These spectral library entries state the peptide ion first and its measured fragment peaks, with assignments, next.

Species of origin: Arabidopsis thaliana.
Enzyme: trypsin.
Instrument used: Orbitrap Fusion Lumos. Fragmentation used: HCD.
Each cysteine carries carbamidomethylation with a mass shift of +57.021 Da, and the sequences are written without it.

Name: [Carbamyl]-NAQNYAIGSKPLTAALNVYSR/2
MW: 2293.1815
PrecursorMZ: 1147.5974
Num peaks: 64
158.056 7 b1
175.119 5 y1
200.103 3 internal-AQ
216.135 2 internal-SK
229.094 14 b2
243.109 7 internal-QN
246.120 6
262.152 4 y2
278.114 5 internal-NY
297.120 3
314.147 12 internal-AQN
340.126 9 b3-NH3
349.151 7 internal-NYA
357.153 12 b3
406.173 3 internal-QNY
425.215 8 y3
428.190 5
454.170 10 b4-NH3
460.185 4
471.196 28 b4
477.211 6 internal-AQNY
524.285 4 y4
548.248 3
589.242 4
591.255 6
600.211 2
606.268 4 a5
617.236 14 b5-NH3
634.261 52 b5
638.328 8 y5
645.267 4
662.294 3
688.272 9 b6-NH3
705.298 16 b6
751.413 7 y6
795.458 3 y15²⁺
822.451 10 y7
830.976 3 y16²⁺
831.477 4 y16²⁺+i
893.487 10 y8
912.509 3 y17²⁺
913.010 4 y17²⁺+i
969.529 4 y18²⁺
994.535 11 y9
1034.061 3
1069.076 4 y20²⁺
1069.578 6 y20²⁺+i
1107.618 4 y10
1117.589 3
1126.099 9
1126.600 16
1130.579 2
1139.092 9 precursor-NH3²⁺
1187.646 4 y11-NH3
1204.672 100 y11
1332.767 14 y12
1419.798 13 y13
1458.805 3 y14-H2O
1459.802 5 y14-NH3
1476.820 65 y14
1589.904 23 y15
1660.938 20 y16
1824.001 5 y17
1938.041 4 y18
Chance of being right: 85%

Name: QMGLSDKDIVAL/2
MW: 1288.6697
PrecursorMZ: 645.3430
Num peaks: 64
120.081 11
129.102 15
132.102 58 y1
136.076 26
143.118 15 internal-GL-CO
157.134 17
167.082 26
171.113 29 internal-GL
178.348 11
184.108 43
201.124 14 internal-LS
203.139 100 y2
214.101 10
229.119 9 internal-DI
232.112 38 a2
242.096 10 b2-H2O
243.081 9 b2-NH3
260.107 24 b2
317.129 15 b3
385.192 20
412.203 12 b4-H2O
413.189 13 b4-NH3
429.196 30 b8-H2O²⁺
446.190 12 internal-SDKD
456.284 10 internal-KDIV
464.715 11
471.741 22
478.731 12
480.747 12
485.739 22 b9-H2O²⁺
500.222 10 b5-NH3
507.259 24
521.274 51
535.273 13 b10-H2O²⁺
556.794 22
559.274 18
571.303 12
614.263 14 b6-H2O
616.296 15
636.339 30 precursor-H2O²⁺
658.344 23
701.383 9
729.379 34
798.449 11
828.448 25
840.363 11
857.388 22 b8-H2O
858.371 77 b8-NH3
860.465 18
875.397 21 b8
899.486 15
929.415 11
933.512 11
943.462 12
957.441 9
961.510 23
970.470 16 b9-H2O
971.454 79 b9-NH3
988.479 36 b9
1030.574 20 y10
1042.516 11
1069.537 14 b10-H2O
1070.526 25 b10-NH3
1087.548 18 b10
Chance of being right: 99%

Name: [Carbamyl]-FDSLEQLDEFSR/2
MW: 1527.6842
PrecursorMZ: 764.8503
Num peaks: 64
129.102 7
130.086 3
136.076 4
147.113 6
159.092 5
163.087 43 a1
173.129 9 internal-SL-CO
175.119 12 y1
178.356 7
191.082 44 b1
201.124 8 internal-SL
215.139 3 internal-LE-CO
229.119 3 internal-LD
235.108 4 internal-FS
240.098 4 internal-EQ-H2O
242.150 3 internal-QL
243.135 5 internal-LE
245.125 3 y2-NH3
246.182 4
258.109 5 internal-EQ
262.152 16 y2
263.103 15
277.119 5 internal-EF
298.141 7
300.157 4
306.109 41 b2
320.125 16
330.168 4 internal-SLE
332.125 22
348.156 3
350.135 8
365.146 12 a3
371.192 4 internal-LEQ
375.131 71 b3-H2O
391.162 11
393.142 32 b3
409.220 21 y3
417.213 6
432.262 4
445.200 6
460.220 5
480.238 3
488.215 24 b4-H2O
506.227 9 b4
520.252 6 y4-H2O
538.263 35 y4
545.348 3
593.320 4
635.272 8 b5
653.291 50 y5
781.475 4
876.422 12
877.412 16 y7-NH3
878.430 5
894.434 61 y7
988.442 8
1005.466 17 y8-H2O
1023.475 100 y8
1025.571 6
1136.560 22 y9
1206.575 3 y10-NH3
1223.590 19 y10
1320.612 4 y11-H2O
1338.618 23 y11
Chance of being right: 90%